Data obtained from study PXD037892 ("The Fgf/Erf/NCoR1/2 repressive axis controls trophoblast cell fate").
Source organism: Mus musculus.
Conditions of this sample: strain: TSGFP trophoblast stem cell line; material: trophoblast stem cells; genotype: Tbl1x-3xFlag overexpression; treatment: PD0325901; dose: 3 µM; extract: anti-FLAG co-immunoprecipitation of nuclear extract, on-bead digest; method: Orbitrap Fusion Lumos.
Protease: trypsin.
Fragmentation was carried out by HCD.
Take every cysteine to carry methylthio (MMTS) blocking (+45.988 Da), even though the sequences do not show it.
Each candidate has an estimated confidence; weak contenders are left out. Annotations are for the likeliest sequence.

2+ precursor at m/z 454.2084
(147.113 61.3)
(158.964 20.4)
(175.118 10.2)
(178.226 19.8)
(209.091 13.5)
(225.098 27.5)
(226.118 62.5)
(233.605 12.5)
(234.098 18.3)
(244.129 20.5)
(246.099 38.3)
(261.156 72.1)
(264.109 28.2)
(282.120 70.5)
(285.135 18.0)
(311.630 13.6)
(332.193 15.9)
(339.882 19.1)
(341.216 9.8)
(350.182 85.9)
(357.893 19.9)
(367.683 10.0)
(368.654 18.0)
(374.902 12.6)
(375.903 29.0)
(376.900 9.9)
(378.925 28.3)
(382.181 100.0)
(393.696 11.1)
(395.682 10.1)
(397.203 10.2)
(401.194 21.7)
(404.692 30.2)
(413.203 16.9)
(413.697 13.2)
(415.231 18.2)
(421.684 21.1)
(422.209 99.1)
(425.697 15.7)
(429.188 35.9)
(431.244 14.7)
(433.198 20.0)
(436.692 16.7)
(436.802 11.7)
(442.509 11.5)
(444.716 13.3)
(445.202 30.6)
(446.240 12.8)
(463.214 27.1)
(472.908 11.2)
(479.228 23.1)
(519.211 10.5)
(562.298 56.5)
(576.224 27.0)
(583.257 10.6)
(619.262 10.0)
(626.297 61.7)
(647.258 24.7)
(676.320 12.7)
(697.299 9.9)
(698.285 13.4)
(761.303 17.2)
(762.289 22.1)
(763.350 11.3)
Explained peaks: 147.113 -> y1, 244.129 -> y2-NH3, 261.156 -> y2, 264.109 -> b3-H2O, 282.120 -> b3, 332.193 -> y3, 350.182 -> y6-CH4SO++, 382.181 -> y6++, 393.696 -> y7-CH4SO++, 401.194 -> a4, 415.231 -> y4-CH4SO, 422.209 -> prec-CH4SO++, 425.697 -> y7++, 429.188 -> b4, 445.202 -> prec-H2O++, 479.228 -> y4, 562.298 -> y5-CH4SO, 576.224 -> b5, 619.262 -> a6, 626.297 -> y5, 647.258 -> b6, 761.303 -> b7, 763.350 -> y6
Best match: GSHFM[+15.9949]ANK
Confidence: 0.99
Modifications: oxidation on M5 | Molecular formula: C38H58N12O12S | Calculated mass: 906.4018 Da | Mass error: +0.5 ppm | Bond coverage: 7 of 7 | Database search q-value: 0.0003 | From protein: U5 small nuclear ribonucleoprotein 200 kDa helicase (Snrnp200, Q6P4T2) | Observed mass: 906.402 Da | Termini: one end was not made by the enzyme | Residues the ladder does not order: none